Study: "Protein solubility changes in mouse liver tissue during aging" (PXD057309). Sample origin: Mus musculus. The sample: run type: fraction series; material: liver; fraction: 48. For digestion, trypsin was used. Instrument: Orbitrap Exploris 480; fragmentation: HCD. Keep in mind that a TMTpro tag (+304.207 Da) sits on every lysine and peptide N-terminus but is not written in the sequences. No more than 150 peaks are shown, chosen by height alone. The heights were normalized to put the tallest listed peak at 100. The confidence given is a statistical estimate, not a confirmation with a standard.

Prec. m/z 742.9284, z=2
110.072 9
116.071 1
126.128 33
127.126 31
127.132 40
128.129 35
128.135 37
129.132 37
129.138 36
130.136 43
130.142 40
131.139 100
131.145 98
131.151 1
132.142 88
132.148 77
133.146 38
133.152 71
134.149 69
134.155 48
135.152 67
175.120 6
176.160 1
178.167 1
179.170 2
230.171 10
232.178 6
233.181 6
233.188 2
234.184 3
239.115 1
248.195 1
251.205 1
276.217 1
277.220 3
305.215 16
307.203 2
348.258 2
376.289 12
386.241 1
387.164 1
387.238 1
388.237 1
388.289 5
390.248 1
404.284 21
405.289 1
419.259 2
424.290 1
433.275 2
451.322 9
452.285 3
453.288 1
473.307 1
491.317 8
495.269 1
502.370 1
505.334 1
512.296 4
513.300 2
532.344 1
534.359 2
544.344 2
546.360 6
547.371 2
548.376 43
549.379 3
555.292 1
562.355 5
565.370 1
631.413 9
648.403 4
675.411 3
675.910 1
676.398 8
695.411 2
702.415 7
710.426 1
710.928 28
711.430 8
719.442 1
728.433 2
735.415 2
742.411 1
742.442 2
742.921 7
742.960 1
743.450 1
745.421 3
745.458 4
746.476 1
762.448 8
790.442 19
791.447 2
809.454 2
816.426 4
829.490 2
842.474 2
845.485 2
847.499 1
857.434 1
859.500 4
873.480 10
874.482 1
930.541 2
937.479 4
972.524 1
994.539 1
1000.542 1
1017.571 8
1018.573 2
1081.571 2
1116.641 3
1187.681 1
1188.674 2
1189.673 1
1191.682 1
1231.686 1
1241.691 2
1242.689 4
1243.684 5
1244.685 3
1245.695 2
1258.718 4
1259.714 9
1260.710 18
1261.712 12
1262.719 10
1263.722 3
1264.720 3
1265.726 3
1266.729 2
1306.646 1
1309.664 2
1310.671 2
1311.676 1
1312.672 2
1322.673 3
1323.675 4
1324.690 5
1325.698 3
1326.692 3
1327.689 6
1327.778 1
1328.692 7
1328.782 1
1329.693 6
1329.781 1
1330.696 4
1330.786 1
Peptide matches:
1. VSANNM(ox)PK | 99%
Calculated monoisotopic mass: 1483.8314 Da
Bonds covered: 7 of 7
Measured neutral mass: 1483.842 Da
Ion assignments: reporter ion = 131.14 | reporter ion = 131.15 | reporter ion = 132.14 | reporter ion = 132.15 | reporter ion = 133.15 | reporter ion = 134.15 | reporter ion = 135.15 | reporter ion = 134.16 | y2 = 548.38 | reporter ion = 130.14 | reporter ion = 130.14 | reporter ion = 127.13 | reporter ion = 133.15 | reporter ion = 128.14 | reporter ion = 129.13 | reporter ion = 129.14 | reporter ion = 128.13 | reporter ion = 126.13 | reporter ion = 127.13 | parent-CH4SO++ = 710.93 | b1 = 404.28 | b5 = 790.44 | intact tag = 305.22 | a1 = 376.29 | b6-CH4SO = 873.48 | y1 = 451.32 | y3-CH4SO = 631.41 | y7-CH4SO = 1017.57 | b4 = 676.40 | a5 = 762.45 | b2 = 491.32 | parent-CH4SO++ isotope = 711.43 | b3 = 562.36 | y5-CH4SO = 859.50 | y4-CH4SO = 745.46 | b6 = 937.48 | a4 = 648.40 | y2 isotope = 549.38 | a3 = 534.36 | y6-CH4SO = 930.54 | y4-H2O = 791.45 | b3-H2O = 544.34 | y3 = 695.41 | y7 = 1081.57 | y7-CH4SO isotope = 1018.57 | y4 = 809.45 | b6-CH4SO isotope = 874.48 | reporter ion = 131.15 | internal SANN = 387.16 | b2-H2O = 473.31 | y6 = 994.54 | b1 isotope = 405.29